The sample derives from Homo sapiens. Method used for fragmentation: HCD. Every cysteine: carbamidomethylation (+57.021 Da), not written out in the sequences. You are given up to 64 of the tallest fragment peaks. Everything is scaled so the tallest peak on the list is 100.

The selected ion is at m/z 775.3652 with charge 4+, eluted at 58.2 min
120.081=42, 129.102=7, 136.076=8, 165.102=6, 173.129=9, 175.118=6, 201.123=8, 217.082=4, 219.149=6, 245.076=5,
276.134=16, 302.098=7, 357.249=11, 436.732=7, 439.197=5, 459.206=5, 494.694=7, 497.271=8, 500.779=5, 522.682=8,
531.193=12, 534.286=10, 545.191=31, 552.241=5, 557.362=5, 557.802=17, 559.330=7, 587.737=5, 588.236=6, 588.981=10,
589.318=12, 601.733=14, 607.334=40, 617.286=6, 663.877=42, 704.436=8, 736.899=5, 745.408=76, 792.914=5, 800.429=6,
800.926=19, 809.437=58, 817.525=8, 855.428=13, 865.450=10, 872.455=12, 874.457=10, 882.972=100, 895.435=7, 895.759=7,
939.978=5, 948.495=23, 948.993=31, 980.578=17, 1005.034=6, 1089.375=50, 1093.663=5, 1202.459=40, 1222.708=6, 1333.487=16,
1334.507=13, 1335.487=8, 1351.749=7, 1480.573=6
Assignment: EGLHCDFACLMFQYLVNKPSEERVR (confidence 0.90)
Precursor mass error: -8.2 ppm; Bonds covered: 12 of 24
Fragment matches:
| m/z | ion |
|---|---|
| 882.97 | y14^2 |
| 745.41 | y12^2 |
| 809.44 | y13^2 |
| 663.88 | y11^2 |
| 120.08 | Imm-F |
| 607.33 | y10^2 |
| 948.99 | y15^2 M+1 |
| 948.50 | y15^2 |
| 800.93 | y13-17^2 |
| 557.80 | y9^2 |
| 276.13 | internal FQ |
| 855.43 | y7-17 |
| 589.32 | y14^3 M+1 |
| 872.46 | y7 |
| 874.46 | y14-17^2 |
| 588.98 | y14^3 |
| 497.27 | y12^3 |
| 136.08 | Imm-Y |
| 436.73 | y7^2 |
| 559.33 | y4 |
| 1005.03 | y16^2 |
| 175.12 | y1 |
| 800.43 | y13-18^2 |
| 939.98 | y15-17^2 |
| 439.20 | internal FQY |
| 500.78 | y8^2 |
| 736.90 | y12-17^2 |
| 217.08 | internal SE |